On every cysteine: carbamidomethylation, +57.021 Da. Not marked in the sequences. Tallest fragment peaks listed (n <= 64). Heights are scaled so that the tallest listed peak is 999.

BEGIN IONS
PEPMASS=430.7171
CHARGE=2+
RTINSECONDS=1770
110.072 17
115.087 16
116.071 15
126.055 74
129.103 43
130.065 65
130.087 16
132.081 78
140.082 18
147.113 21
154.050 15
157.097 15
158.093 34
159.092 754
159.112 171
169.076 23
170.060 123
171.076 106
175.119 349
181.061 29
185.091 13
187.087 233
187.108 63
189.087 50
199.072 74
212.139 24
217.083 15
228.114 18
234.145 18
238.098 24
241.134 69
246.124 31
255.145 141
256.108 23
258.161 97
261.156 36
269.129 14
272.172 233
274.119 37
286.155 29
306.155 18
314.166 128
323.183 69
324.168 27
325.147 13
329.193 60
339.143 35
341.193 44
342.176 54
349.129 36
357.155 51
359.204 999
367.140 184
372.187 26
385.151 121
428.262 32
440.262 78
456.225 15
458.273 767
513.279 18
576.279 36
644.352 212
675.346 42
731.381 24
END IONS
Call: ESWVSPR (confidence 99%)
Modified residues: none; Elemental formula: C38H57N11O12; Calculated monoisotopic mass: 859.4188 Da; Intensity explained: 72%; Bonds covered: 6 of 6; Protein: ZZ-type zinc finger-containing protein 3 (ZZZ3, Q8IYH5)
Ions assigned:
internal-SP-CO	157.097
y1-NH3	158.093
immonium W	159.092
internal-VS-CO	159.112
y1	175.119
internal-SP	185.091
internal-VS	187.108
a2	189.087
b2-H2O	199.072
b2	217.083
internal-SW-CO	246.124
y2-NH3	255.145
internal-SW-H2O	256.108
internal-WV-CO	258.161
y2	272.172
internal-SW	274.119
internal-WV	286.155
y5-NH3(2+)	314.166
y3-H2O	341.193
y3-NH3	342.176
y3	359.204
b3-H2O	385.151
y4-H2O	440.262
y4	458.273
y5	644.352
y6	731.381

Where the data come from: Organism: Homo sapiens. Enzyme: trypsin. Tandem mass spectra were obtained by HCD.